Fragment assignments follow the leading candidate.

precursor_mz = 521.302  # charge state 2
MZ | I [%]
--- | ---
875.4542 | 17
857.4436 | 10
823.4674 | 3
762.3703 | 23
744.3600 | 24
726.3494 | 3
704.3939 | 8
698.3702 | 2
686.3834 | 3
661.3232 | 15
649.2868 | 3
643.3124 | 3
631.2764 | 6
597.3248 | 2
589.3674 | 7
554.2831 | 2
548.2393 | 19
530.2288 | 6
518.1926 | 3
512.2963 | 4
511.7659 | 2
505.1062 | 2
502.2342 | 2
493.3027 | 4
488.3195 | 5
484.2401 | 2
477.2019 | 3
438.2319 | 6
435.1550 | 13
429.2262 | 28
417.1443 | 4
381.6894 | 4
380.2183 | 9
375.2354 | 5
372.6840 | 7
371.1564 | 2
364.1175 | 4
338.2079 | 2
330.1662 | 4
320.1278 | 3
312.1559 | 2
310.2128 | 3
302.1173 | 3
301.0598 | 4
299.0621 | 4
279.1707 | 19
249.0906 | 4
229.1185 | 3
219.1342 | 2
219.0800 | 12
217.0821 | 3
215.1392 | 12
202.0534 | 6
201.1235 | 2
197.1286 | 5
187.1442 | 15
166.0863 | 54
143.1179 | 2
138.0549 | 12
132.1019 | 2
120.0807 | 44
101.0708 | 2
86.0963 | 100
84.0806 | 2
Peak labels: y1 = 132.1019; y2 = 219.1342; y3 = 375.2354; y4 = 488.3195; y5 = 589.3674; y6 = 704.3939; b3 = 338.2079; b5 = 554.2831; b7 = 823.4674; y2-H2O = 201.1235; y6-H2O = 686.3834; a2 = 197.1286; a3 = 310.2128; precursor-H2O²⁺ = 512.2963; int LDT-H2O = 312.1559; int LDT = 330.1662; immonium L/I = 86.0963; immonium Q = 101.0708
Sequence: (-17.03)-QLLDTIRSL (very high, 99%)
Modifications: cyclisation to pyroglutamate on the N-terminus
Elemental formula: C46H80N12O15
Cleavages seen: 6 of 8
Source protein: HAUS augmin-like complex subunit 7 (HAUS7, Q99871)
Position in protein: 132-140
Organism: Homo sapiens
Precursor neutral mass: 1040.589 Da

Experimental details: In terms of species, the sample is from Homo sapiens. The sample: run type: fraction series; strain: SK-N-MC expressing HLA-A*02:01; material: cells; health: Ewing sarcoma; treatment: interferon gamma; dose: 100 IU/mL; time: 24 h; extract: HLA class I peptides (bb7.2 immunoprecipitation); fraction: 5. A protease was not used on the sample before the peptides were measured. Data were collected with HCD fragmentation on Orbitrap Fusion.